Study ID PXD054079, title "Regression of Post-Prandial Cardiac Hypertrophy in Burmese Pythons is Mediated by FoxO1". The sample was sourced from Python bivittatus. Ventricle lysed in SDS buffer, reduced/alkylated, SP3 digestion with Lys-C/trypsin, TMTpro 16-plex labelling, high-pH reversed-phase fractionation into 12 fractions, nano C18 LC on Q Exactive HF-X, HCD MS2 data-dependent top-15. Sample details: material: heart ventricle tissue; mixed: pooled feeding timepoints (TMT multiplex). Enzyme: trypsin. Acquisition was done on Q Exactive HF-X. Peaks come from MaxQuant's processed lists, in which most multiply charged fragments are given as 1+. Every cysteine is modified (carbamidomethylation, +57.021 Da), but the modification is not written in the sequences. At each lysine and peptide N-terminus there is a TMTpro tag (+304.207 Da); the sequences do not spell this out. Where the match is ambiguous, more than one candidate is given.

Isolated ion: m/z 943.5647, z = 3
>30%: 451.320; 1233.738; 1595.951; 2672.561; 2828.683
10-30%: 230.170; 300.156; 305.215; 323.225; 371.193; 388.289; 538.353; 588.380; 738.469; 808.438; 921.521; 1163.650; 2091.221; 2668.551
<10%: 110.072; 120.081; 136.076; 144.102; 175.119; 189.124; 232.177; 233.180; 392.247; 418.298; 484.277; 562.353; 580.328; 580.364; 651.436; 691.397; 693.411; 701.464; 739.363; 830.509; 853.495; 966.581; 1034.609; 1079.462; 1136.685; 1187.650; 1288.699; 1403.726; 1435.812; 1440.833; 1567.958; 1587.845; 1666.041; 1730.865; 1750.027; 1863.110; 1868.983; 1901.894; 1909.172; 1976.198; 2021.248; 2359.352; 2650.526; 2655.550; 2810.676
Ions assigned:
ion	m/z
y1	451.32
y2	538.35
y3	651.44
y4	738.47
y5	853.50
y6	966.58
y8	1136.69
y9	1233.74
y10	1666.04
y13	2021.25
b1	392.25
b3	580.33
b4	693.41
b5	808.44
b6	921.52
b7	1034.61
b8	1163.65
b9	1595.95
b11	1750.03
b12	1863.11
b13	1976.20
b14	2091.22
a9	1567.96
precursor	2828.68
intact tag	305.22
Candidates, best first:
* SSTLDILEKPGLLDSLSK	firm
Modifications: only the fixed ones | Chemical formula: C108[13C]21H221N23[15N]6O39 | Calculated monoisotopic mass: 2827.6728 Da | Precursor error: -0.2 ppm | Intensity explained: 54% | Source protein: Zinc finger MYM-type protein 3 isoform X1 (ZMYM3, A0A9F2NBJ5) | Position in protein: 91-108 | Observed mass: 2827.672 Da | Stretches of unproven order: S2-T3